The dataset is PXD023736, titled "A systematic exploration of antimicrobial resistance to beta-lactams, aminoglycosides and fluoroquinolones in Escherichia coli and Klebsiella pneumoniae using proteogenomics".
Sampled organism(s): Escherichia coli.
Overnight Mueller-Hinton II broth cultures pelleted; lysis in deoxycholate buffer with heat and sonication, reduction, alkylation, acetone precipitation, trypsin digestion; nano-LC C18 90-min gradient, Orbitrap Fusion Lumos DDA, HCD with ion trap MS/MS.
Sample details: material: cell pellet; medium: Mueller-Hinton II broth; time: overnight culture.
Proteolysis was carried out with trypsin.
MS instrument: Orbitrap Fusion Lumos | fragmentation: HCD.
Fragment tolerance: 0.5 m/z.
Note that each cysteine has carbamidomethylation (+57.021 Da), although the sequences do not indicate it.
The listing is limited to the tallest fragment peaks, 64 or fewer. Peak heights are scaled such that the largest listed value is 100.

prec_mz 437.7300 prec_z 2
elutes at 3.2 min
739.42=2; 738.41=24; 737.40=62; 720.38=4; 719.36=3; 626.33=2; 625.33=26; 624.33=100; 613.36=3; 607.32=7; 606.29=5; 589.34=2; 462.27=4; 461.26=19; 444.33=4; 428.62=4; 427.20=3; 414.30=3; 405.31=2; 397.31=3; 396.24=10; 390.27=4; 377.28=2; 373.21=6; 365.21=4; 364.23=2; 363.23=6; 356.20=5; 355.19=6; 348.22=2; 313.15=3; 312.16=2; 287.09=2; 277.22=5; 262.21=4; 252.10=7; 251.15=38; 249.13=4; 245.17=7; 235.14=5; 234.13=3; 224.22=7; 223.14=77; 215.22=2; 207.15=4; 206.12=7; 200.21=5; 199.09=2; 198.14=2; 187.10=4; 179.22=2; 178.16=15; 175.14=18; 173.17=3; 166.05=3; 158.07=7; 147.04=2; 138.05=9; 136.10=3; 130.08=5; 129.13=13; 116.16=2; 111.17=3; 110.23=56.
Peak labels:
* 136.10 = immonium Y
* 158.07 = y1-NH3
* 175.14 = y1
* 223.14 = a2
* 245.17 = y2-NH3
* 251.15 = b2
* 262.21 = y2
* 373.21 = y3-NH3
* 390.27 = y3
* 396.24 = b3-H2O
* 397.31 = b3-H2O iso1
* 414.30 = b3
* 461.26 = y4
* 462.27 = y4 iso1
* 606.29 = y5-H2O
* 607.32 = y5-NH3
* 613.36 = b5
* 624.33 = y5
* 625.33 = y5 iso1
* 719.36 = y6-H2O
* 720.38 = y6-NH3
* 737.40 = y6
* 738.41 = y6 iso1
Call: HLYAQSR
Probability correct: 0.99
Theoretical neutral mass: 873.4457 Da; Error: -0.3 ppm; Intensity explained: 66%; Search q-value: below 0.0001; Organism: Escherichia coli; Stretches of unproven order: none